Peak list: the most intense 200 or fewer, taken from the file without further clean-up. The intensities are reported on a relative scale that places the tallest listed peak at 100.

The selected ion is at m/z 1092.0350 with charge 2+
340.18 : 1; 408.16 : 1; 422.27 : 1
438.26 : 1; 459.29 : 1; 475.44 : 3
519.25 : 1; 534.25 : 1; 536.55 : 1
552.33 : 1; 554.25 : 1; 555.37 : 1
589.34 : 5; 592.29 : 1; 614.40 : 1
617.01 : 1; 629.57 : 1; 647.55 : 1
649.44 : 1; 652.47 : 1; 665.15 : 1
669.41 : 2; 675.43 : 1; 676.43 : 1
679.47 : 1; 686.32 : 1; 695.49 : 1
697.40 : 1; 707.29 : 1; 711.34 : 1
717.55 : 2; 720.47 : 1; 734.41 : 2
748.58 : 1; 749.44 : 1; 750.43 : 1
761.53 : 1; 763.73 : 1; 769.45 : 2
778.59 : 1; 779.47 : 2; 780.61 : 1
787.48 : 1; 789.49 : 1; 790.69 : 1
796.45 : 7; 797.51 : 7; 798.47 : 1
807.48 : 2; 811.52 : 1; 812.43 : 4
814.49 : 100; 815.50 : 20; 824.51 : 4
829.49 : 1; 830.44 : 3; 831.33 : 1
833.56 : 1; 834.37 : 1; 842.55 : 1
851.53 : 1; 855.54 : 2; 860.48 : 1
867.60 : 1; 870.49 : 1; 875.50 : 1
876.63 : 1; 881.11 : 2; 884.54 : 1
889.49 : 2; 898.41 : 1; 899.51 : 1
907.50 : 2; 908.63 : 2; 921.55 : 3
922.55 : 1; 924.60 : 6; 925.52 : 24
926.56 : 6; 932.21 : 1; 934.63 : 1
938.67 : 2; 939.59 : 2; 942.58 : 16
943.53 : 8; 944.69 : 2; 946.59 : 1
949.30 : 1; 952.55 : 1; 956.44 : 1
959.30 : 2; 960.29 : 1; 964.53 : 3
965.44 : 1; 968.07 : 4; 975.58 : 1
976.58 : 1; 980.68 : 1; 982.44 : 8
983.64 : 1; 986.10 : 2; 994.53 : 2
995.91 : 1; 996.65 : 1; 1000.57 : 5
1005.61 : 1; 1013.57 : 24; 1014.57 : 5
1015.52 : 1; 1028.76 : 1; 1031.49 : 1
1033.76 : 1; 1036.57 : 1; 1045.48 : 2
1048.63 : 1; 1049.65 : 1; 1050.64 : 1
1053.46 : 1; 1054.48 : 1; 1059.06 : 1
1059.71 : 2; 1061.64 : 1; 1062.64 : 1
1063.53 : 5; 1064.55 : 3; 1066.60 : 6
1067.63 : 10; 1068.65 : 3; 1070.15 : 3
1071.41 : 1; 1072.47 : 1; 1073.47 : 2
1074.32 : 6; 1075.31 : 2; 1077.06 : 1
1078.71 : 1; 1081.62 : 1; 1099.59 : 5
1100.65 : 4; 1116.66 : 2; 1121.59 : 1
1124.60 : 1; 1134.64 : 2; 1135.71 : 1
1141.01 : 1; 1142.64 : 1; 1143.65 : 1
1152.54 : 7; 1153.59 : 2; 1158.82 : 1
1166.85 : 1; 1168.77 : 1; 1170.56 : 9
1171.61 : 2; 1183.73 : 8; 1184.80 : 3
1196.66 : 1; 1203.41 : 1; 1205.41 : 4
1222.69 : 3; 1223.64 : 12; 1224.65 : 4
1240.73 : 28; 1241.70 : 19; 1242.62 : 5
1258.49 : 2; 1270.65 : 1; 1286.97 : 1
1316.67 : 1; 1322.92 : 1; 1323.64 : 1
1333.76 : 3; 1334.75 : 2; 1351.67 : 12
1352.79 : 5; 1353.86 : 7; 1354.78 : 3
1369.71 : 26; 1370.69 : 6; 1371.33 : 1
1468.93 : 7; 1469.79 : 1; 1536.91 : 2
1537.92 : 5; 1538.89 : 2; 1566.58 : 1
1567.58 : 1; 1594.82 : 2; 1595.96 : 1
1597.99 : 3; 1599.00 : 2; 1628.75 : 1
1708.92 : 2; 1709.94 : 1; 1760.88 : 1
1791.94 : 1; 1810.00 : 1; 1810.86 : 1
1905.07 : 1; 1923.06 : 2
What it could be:
  TFSSYEDLGVAAQPQNTLNK, firm
Matched intensity: 63%
Bonds covered: 14 of 19
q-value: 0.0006
Protein match: Uncharacterized protein (SAMN02745229_03708, A0A1M6EC77)
Species: Butyrivibrio fibrisolvens
Measured neutral mass: 2182.055 Da
Fragment matches: 475.44 -> y4 | 589.34 -> y5 | 814.49 -> y7 | 942.58 -> y8 | 1013.57 -> y9 | 1183.73 -> y11 | 1240.73 -> y12 | 1353.86 -> y13 | 1468.93 -> y14 | 1597.99 -> y15 | 881.11 -> y16²⁺ | 968.07 -> y18²⁺ | 830.44 -> b7 | 943.53 -> b8 | 1000.57 -> b9 | 1099.59 -> b10 | 1170.56 -> b11 | 1369.71 -> b13 | 1923.06 -> b18 | 796.45 -> y7-H2O | 797.51 -> y7-NH3 | 1066.60 -> y10-H2O | 1067.63 -> y10-NH3 | 1222.69 -> y12-H2O | 812.43 -> b7-H2O | 982.44 -> b9-H2O | 1152.54 -> b11-H2O | 1223.64 -> b12-H2O | 1351.67 -> b13-H2O | 925.52 -> b8-H2O or y8-NH3 | 798.47 -> y7-NH3 13C | 815.50 -> y7 13C | 831.33 -> b7 13C | 944.69 -> b8 13C | 983.64 -> b9-H2O 13C | 1014.57 -> y9 13C | 1068.65 -> y10-NH3 13C | 1100.65 -> b10 13C | 1153.59 -> b11-H2O 13C | 1171.61 -> b11 13C | 1184.80 -> y11 13C | 1354.78 -> y13 13C | 1370.69 -> b13 13C | 1469.79 -> y14 13C | 1599.00 -> y15 13C

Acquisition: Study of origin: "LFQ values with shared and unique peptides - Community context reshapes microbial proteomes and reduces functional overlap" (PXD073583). Sample details: medium: YCFA medium. Digestion protease: trypsin. Precursor fragmentation: CID. Low-resolution MS/MS; allow 0.5 m/z on fragment masses.